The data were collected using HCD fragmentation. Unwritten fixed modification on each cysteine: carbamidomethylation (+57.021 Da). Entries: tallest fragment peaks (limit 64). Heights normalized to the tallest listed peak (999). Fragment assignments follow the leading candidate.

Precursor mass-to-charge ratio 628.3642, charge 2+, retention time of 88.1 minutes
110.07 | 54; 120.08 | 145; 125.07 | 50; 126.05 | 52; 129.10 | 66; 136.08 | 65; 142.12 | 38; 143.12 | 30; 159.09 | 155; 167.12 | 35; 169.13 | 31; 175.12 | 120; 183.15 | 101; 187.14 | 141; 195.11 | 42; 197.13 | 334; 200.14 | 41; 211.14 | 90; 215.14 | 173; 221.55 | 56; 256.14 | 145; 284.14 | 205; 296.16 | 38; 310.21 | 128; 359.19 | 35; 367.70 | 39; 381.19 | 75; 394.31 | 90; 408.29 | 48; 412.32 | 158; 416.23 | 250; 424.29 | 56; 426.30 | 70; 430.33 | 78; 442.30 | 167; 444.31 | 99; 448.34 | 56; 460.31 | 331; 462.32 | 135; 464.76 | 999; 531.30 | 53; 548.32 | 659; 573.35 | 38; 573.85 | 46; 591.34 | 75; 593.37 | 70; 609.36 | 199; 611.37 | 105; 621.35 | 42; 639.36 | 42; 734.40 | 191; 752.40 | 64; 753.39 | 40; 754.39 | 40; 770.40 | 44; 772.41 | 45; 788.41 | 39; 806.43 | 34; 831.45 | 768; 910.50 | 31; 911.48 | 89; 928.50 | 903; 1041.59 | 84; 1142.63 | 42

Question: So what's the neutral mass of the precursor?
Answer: It comes to 1254.714 Da, via (m/z − 1.00728) × 2.

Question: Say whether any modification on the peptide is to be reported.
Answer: The answer is no.

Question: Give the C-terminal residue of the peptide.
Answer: Arginine [R].

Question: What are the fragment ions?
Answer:
y1 +R	175.12
y4 +PIY	548.32
y5 +W	734.40
y5(2+)	367.70
y6 +P	831.45
y6(2+)	416.23
y7 +P	928.50
y7(2+)	464.76
y8 +L	1041.59
y9 +T	1142.63
b2 +LT	215.14
y4-NH3	531.30
y5-NH3(2+)	359.19
y7-NH3	911.48
b2-H2O	197.13
b3-H2O	310.21
a2	187.14
internal-PP-CO	167.12
internal-LP-CO	183.15
internal-PP	195.11
internal-LP	211.14
internal-PW-CO	256.14
internal-PW	284.14
internal-PPW	381.19
internal-PPWPIY	754.39
imm Y	136.08
imm W	159.09

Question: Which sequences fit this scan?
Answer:
  LTLPPWPIYR - 0.99

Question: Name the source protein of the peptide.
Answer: Signal peptidase complex subunit 1 (SPCS1, Q9Y6A9), residues 129 to 138.

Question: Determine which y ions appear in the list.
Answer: y1, y4, y5, y6, y7, y8 and y9.

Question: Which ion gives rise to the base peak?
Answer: The ion observed at m/z 464.76 is y7(2+). It represents the last 7 residues (PPWPIYR), charge 2+.

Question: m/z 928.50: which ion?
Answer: The identity of the m/z 928.50 peak is y7: the last 7 residues (PPWPIYR), charge 1+.